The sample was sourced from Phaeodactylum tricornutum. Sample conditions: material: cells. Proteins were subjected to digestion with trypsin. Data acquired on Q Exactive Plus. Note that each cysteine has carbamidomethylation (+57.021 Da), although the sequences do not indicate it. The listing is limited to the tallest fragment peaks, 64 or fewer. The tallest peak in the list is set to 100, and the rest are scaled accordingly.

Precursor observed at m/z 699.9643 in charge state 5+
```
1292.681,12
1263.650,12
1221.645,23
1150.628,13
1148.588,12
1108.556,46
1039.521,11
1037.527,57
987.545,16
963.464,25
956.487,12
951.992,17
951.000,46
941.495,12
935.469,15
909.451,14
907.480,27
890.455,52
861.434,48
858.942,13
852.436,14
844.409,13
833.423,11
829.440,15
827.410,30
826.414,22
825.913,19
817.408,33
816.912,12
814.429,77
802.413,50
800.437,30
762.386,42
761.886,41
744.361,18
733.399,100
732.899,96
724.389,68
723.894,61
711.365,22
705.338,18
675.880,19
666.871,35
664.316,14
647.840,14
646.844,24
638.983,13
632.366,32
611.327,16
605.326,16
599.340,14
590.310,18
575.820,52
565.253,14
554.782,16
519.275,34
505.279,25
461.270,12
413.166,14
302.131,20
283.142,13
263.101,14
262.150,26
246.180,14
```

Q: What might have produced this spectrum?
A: LGAPVDHHPILLSNYFAQTEALAFGKDESQVK (prob. 99%)

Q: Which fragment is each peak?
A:
m/z 733.399: b14++ isotope
m/z 732.899: b14++
m/z 814.429: b15++
m/z 724.389: b14-NH3++
m/z 723.894: b14-H2O++
m/z 1037.527: y9
m/z 890.455: y8
m/z 575.820: b11++
m/z 861.434: y16++
m/z 1108.556: y10
m/z 762.386: y14++ isotope
m/z 761.886: y14++
m/z 666.871: b13-H2O++
m/z 519.275: b10++
m/z 817.408: y15-NH3++
m/z 632.366: b12++
m/z 827.410: b8
m/z 646.844: y12++
m/z 1221.645: y11
m/z 711.365: y13++
m/z 826.414: y15++ isotope
m/z 302.131: int. TEA
m/z 675.880: b13++
m/z 825.913: y15++
m/z 705.338: y6
m/z 590.310: y5
m/z 611.327: y11++
m/z 554.782: y10++
m/z 852.436: y16-H2O++
m/z 246.180: y2
m/z 1150.628: b11
m/z 1292.681: y12
m/z 816.912: y15-H2O++
m/z 461.270: y4
m/z 833.423: y7

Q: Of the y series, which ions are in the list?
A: y2, y4, y5, y6, y7, y8, y9, y10, y11, y12, y13, y14, y15 and y16.

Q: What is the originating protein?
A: Glucose-6-phosphate isomerase (GPI, A5XB29), residues 416 to 447.

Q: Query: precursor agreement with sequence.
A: The m/z calculates to 699.9640, so the error is +0.5 ppm.